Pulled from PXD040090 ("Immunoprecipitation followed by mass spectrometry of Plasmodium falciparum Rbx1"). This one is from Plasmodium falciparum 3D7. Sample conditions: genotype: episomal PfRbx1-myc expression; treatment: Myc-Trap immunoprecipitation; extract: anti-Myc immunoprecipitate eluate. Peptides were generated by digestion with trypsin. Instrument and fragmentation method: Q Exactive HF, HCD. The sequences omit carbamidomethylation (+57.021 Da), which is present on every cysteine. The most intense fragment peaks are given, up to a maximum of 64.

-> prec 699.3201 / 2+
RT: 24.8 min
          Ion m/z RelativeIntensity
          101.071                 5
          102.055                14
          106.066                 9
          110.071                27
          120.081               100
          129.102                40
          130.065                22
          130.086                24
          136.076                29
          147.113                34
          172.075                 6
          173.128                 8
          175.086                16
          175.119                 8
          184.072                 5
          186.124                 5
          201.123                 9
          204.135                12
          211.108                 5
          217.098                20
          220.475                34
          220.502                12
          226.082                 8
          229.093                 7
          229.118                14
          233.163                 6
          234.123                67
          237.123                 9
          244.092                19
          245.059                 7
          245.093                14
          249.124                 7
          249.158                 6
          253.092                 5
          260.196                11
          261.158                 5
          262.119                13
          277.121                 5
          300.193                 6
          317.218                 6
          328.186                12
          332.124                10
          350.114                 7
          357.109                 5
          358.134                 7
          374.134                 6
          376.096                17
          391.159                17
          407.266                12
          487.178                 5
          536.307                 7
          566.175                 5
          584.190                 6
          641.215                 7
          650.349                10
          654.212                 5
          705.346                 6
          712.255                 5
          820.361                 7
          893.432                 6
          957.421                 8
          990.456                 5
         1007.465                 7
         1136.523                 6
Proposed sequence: NFENNENEFIK, very high
Modified residues: none; Explained intensity: 53%; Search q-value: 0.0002; Neutral mass: 1396.626 Da
Ions assigned: y1 (147.113); y2 (260.196); y3 (407.266); y4 (536.307); y5 (650.349); y7 (893.432); y8 (1007.465); y9 (1136.523); b2 (262.119); b3 (391.159); y1-H2O (129.102); y1-NH3 (130.086); y8-NH3 (990.456); b2-NH3 (245.093); b3-NH3 (374.134); a2 (234.123); int. EN-H2O (226.082); int. NN (229.093); int. FI-CO (233.163); int. EN (244.092); int. FI (261.158); int. ENN (358.134); int. ENNE (487.178); imm. E (102.055); imm. F (120.081)